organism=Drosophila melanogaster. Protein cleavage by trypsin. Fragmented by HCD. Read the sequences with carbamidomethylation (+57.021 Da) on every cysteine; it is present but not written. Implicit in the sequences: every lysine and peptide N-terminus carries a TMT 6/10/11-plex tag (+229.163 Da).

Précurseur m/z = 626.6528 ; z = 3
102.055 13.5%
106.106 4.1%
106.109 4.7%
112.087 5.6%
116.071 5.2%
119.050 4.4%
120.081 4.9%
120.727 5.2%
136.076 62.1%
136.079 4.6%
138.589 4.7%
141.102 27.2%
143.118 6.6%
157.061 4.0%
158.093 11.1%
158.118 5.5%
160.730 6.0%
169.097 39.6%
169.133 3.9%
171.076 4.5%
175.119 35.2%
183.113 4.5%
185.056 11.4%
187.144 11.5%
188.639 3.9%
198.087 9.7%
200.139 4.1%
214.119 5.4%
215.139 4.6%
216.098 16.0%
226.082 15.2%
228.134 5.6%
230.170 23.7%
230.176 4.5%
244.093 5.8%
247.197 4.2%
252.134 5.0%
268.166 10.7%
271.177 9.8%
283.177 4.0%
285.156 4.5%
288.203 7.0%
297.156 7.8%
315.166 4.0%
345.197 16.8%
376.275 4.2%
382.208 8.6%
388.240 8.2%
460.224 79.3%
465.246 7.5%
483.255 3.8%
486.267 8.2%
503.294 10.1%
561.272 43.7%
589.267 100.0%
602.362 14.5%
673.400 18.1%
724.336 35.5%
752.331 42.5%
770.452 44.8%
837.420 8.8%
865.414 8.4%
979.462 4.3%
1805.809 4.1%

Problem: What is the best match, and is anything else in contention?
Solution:
#1 DDEYLNEPAVNTIR (99%)

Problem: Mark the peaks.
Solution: 175.119 [y1+] | 288.203 [y2+] | 503.294 [y4+] | 602.362 [y5+] | 673.400 [y6+] | 770.452 [y7+] | 345.197 [b1+] | 460.224 [b2+] | 589.267 [b3+] | 752.331 [b4+] | 865.414 [b5+] | 979.462 [b6+] | 158.093 [y1-NH3+] | 271.177 [y2-NH3+] | 486.267 [y4-NH3+] | 561.272 [a3+] | 724.336 [a4+] | 837.420 [a5+] | 141.102 [PA-CO internal] | 169.097 [PA internal] | 187.144 [TI-CO internal] | 198.087 [NT-H2O internal] | 200.139 [LN-CO internal] | 214.119 [VN internal] | 215.139 [TI internal] | 216.098 [NT internal] | 226.082 [NE-H2O internal] | 228.134 [LN internal] | 244.093 [NE internal] | 268.166 [PAV internal] | 285.156 [AVN internal] | 297.156 [VNT-H2O internal] | 315.166 [VNT internal] | 382.208 [PAVN internal] | 483.255 [PAVNT internal] | 102.055 [Imm-E] | 112.087 [Imm-R-NH3] | 136.076 [Imm-Y] | 230.170 [intact tag]

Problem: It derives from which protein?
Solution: Rab GDP dissociation inhibitor (Gdi, Q24349), residues 194 to 207.

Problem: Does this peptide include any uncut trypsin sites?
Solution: The peptide contains none.